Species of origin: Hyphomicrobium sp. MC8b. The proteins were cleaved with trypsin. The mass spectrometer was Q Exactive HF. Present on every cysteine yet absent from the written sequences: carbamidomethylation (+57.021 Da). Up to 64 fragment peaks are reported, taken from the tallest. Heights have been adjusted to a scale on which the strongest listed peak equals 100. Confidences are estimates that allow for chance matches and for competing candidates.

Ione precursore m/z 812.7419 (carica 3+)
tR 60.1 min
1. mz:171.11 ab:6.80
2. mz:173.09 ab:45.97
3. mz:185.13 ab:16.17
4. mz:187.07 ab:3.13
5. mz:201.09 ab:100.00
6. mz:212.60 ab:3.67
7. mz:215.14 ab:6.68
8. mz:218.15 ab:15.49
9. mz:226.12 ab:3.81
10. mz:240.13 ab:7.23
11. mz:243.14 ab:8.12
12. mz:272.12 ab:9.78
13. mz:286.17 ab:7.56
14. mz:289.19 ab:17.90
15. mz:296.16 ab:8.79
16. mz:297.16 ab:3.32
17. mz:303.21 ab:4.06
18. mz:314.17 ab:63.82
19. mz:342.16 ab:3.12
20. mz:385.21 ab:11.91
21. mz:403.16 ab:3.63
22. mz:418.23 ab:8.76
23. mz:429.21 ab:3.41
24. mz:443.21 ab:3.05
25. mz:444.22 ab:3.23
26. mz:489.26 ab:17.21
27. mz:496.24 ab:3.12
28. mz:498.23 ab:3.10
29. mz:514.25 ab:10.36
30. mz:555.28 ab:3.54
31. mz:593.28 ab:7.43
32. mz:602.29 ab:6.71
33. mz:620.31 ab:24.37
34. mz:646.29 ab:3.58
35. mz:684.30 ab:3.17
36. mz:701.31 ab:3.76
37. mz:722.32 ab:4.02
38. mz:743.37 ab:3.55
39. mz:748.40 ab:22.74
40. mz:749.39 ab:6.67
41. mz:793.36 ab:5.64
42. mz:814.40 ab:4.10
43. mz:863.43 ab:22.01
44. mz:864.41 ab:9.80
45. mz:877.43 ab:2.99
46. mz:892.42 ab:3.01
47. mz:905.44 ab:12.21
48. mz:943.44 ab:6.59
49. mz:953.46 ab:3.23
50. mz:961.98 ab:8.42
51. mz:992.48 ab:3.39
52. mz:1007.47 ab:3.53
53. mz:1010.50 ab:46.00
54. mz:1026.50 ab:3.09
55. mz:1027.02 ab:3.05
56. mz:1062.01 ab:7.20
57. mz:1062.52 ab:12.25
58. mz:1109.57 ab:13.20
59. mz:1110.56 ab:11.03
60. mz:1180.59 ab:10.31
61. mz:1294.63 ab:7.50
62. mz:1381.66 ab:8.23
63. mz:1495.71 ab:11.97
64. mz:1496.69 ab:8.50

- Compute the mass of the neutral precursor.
  2435.204 Da, calculated as (m/z − 1.00728) × 3.

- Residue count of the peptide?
  A total of 23 residues.

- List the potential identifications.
  * AELAELGEKNSNAVFDKMAEAAK (prob. 99%)

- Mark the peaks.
  218.15 -> y2; 289.19 -> y3; 418.23 -> y4; 489.26 -> y5; 620.31 -> y6; 748.40 -> y7; 863.43 -> y8; 1010.50 -> y9; 1109.57 -> y10; 555.28 -> y10²⁺; 1180.59 -> y11; 1294.63 -> y12; 1381.66 -> y13; 1495.71 -> y14; 905.44 -> y17²⁺; 961.98 -> y18²⁺; 1026.50 -> y19²⁺; 1062.01 -> y20²⁺; 201.09 -> b2; 314.17 -> b3; 385.21 -> b4; 514.25 -> b5; 602.29 -> y6-H2O; 992.48 -> y9-H2O; 953.46 -> y18-NH3²⁺; 296.16 -> b3-H2O; 496.24 -> b5-H2O; 173.09 -> a2; 286.17 -> a3; 171.11 -> LG internal; 185.13 -> LA internal; 187.07 -> GE internal; 215.14 -> EL-CO internal; 243.14 -> EL internal; 272.12 -> AEA internal; 403.16 -> MAEA internal; 429.21 -> GEKN internal; 443.21 -> ELAE internal; 444.22 -> KNSN internal

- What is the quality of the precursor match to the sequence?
  Computed m/z 812.7407, giving +1.5 ppm error.